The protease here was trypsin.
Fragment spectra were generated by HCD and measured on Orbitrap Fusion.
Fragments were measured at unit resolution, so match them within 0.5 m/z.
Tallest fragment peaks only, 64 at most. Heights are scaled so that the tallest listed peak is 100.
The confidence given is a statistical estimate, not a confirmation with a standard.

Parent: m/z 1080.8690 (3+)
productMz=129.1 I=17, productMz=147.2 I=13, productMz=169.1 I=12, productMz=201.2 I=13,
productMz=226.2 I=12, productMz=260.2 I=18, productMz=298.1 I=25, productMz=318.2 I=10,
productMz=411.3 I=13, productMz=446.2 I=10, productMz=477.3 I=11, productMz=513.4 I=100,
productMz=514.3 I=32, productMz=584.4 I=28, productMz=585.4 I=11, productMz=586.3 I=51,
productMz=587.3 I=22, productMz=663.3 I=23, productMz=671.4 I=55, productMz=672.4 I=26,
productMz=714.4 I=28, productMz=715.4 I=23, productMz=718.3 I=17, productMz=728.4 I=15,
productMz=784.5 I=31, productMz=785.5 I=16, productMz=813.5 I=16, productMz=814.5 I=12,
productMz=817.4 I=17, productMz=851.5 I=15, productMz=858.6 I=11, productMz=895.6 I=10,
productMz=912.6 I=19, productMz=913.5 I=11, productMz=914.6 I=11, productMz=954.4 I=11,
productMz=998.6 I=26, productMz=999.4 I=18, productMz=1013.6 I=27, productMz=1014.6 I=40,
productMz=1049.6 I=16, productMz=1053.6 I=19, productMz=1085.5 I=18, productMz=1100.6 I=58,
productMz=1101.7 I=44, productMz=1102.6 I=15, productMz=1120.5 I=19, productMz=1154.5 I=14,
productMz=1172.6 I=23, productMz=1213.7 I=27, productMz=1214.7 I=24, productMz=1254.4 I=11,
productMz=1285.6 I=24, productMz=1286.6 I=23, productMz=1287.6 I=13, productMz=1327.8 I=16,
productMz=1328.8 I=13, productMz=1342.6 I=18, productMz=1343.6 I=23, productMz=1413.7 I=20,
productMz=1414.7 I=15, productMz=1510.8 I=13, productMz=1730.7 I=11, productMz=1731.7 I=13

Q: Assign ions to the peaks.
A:
147.2,y1 +K
260.2,y2 +L
513.4,y5 +PGV
584.4,y6 +A
671.4,y7 +S
784.5,y8 +L
912.6,y9 +Q
1013.6,y10 +T
1100.6,y11 +S
1213.7,y12 +L
1510.8,y15 +PAE
813.5,y16 2+ +D
663.3,b5
851.5,b7 +ST
998.6,b8 +F
1085.5,b9 +S
1172.6,b10 +S
1342.6,b12 +LG
1413.7,b13 +A
1730.7,b16 +SDD
1014.6,b19 2+ +PAE
129.1,y1-H2O
895.6,y9-NH3
1154.5,b10-H2O
1285.6,b11 or b24 2+
514.3,y5 isotope
585.4,y6 isotope
672.4,y7 isotope
785.5,y8 isotope
913.5,y9 isotope
999.4,b8 isotope
1101.7,y11 isotope
1214.7,y12 isotope
1414.7,b13 isotope
1731.7,b16 isotope

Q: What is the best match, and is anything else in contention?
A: YRDLDSTFSSLGASDDPAELSTQLSAPGVLK, secure, 99%

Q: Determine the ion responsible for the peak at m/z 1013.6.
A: mz=1013.6; ion=y10; description=the last 10 residues (TQLSAPGVLK), charge 1+

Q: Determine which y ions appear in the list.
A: y1, y2, y5, y6, y7, y8, y9, y10, y11, y12, y15 and y16.